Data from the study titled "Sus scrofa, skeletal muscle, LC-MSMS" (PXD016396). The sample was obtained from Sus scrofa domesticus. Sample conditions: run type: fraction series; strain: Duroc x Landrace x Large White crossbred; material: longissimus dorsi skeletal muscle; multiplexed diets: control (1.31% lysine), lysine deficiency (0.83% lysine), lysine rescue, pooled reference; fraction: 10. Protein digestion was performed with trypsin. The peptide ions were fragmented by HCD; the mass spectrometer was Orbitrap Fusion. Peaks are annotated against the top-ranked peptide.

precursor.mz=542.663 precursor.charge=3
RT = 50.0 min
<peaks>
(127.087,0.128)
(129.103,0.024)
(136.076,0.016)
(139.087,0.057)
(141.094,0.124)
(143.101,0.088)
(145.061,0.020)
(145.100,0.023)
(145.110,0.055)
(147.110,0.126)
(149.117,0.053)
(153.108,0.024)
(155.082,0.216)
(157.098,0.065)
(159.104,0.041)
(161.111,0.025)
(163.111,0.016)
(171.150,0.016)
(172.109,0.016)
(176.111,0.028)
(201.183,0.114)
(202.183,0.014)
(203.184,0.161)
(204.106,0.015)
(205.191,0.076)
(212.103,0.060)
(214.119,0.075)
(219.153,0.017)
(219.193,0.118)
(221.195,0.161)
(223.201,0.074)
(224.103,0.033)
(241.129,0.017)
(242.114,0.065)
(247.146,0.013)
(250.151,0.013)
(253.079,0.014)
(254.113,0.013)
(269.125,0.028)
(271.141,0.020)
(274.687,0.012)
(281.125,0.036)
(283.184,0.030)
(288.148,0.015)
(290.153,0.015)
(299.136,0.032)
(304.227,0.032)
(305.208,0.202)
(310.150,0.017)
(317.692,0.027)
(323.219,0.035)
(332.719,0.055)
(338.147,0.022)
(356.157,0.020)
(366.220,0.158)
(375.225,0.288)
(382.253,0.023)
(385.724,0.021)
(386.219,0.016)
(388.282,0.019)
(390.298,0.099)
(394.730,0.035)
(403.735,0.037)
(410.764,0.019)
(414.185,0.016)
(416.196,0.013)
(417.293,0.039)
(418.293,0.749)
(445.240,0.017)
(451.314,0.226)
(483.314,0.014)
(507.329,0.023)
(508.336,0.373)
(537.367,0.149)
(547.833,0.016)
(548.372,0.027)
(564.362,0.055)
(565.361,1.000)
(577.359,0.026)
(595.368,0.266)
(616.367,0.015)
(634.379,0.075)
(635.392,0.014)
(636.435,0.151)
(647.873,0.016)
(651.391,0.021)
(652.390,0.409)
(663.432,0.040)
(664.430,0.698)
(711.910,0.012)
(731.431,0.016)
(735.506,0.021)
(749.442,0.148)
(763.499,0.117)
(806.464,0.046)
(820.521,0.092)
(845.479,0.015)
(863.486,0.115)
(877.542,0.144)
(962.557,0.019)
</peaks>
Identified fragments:
m/z 451.314: y1
m/z 806.464: y4
m/z 403.735: y4 2+
m/z 962.557: y5
m/z 418.293: b1
m/z 565.361: b2
m/z 664.430: b3
m/z 820.521: b4
m/z 410.764: b4 2+
m/z 394.730: y4-H2O 2+
m/z 390.298: a1
m/z 537.367: a2
m/z 636.435: a3
m/z 305.208: tag ion
Best candidate: (+304.21)-LFVREPEK(+304.21)
Chance of being right: 80%
Measured neutral mass: 1624.967 Da